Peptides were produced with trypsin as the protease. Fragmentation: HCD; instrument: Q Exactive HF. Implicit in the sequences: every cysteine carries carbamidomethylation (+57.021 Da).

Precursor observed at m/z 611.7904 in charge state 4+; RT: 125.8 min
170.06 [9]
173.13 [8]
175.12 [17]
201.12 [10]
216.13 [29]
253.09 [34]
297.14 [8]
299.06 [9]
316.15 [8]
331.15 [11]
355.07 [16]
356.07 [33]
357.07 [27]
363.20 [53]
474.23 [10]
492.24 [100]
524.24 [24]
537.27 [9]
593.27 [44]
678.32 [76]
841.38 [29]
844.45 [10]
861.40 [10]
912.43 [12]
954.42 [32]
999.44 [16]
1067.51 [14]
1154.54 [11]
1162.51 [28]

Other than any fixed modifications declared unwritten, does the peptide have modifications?
No.

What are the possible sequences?
HDTGLSLDDISKYSAYWESTR - 0.99

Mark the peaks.
y4 at 492.24; y5 at 678.32; y3 at 363.20; b6-H2O at 593.27; b2 at 253.09; b9 at 954.42; int(SK) at 216.13; y6 at 841.38; y9 at 1162.51; b5 at 524.24; y1 at 175.12; y8 at 999.44; b10 at 1067.51; y7 at 912.43; b11 at 1154.54; y5-NH3++ at 331.15; y4-H2O at 474.23; int(LS) at 201.12; int(SLD) at 316.15; b6-H2O++ at 297.14; int(LS-CO) at 173.13